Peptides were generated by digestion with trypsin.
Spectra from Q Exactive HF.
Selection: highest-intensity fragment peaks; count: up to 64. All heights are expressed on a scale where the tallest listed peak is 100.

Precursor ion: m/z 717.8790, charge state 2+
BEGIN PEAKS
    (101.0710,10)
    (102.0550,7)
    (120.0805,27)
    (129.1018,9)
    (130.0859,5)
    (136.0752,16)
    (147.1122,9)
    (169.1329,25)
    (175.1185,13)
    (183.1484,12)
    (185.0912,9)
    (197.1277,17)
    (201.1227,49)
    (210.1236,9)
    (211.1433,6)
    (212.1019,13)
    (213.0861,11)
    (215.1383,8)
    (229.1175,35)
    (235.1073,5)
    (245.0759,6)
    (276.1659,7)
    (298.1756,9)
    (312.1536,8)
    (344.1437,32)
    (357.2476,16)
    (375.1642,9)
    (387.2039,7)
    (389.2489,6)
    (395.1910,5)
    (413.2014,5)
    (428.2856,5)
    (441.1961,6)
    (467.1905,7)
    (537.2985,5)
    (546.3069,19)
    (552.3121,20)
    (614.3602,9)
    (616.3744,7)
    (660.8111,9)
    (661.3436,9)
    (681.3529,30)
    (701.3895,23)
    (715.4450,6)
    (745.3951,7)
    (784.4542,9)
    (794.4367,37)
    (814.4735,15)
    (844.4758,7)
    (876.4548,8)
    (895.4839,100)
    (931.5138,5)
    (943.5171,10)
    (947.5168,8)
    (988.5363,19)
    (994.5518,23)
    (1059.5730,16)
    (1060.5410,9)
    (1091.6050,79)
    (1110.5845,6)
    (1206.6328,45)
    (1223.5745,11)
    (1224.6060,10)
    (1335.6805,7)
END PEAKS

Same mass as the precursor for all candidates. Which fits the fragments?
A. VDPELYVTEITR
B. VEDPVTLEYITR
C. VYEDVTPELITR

Result: B, VEDPVTLEYITR.

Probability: 0.99
Assigned peaks:
E immonium: 102.0550
Y immonium: 136.0752
int(PV-CO): 169.1329
y1: 175.1185
int(DP-CO): 185.0912
int(PV): 197.1277
a2: 201.1227
int(DP): 213.0861
int(TL): 215.1383
b2: 229.1175
int(ED): 245.0759
y2: 276.1659
int(PVT): 298.1756
int(DPV): 312.1536
b3: 344.1437
y3: 389.2489
a4: 413.2014
b4: 441.1961
y9-H2O^2: 537.2985
y9^2: 546.3069
y4: 552.3121
y5: 681.3529
y6: 794.4367
y7: 895.4839
y8: 994.5518
y9: 1091.6050
y10: 1206.6328
y11: 1335.6805